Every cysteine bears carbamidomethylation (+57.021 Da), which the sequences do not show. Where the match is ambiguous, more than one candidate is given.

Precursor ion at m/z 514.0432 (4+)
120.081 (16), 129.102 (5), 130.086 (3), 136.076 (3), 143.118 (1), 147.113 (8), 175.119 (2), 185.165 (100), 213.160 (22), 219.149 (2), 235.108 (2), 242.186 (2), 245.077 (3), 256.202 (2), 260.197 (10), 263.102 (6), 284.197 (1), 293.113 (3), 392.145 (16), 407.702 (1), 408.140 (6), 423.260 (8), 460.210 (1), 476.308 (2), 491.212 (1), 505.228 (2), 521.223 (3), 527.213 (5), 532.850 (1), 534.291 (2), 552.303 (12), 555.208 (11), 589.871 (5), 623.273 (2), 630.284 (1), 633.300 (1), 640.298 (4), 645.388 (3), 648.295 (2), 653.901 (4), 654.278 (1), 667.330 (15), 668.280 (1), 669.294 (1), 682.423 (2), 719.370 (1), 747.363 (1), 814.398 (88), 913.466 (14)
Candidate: SDRTSTVQNLLRPPIISR
Posterior probability: 90%
Alternatives: n/a
Molecular formula: C87H153N29O28 | Calculated monoisotopic mass: 2052.1440 Da | Precursor mass error: -0.1 ppm | Cleavages seen: 8 of 17 | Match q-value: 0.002 | Neutral mass: 2052.144 Da | Cleavage: one end was not made by the enzyme
Annotated peaks:
- y1, 175.119
- b4, 460.210
- y8++, 476.308
- y9++, 532.850
- y10++, 589.871
- b6-H2O, 630.284
- y11-NH3++, 645.388
- b6, 648.295
- y11++, 653.901
- y6, 682.423
- a7, 719.370
- b7, 747.363

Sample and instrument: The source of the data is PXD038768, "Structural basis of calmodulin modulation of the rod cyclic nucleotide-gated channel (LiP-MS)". The biological source of the sample is Bos taurus. Experimental condition: material: rod outer segment membranes. The digesting enzyme was trypsin. Peptides were fragmented with HCD and the spectra were recorded on Orbitrap Exploris 480.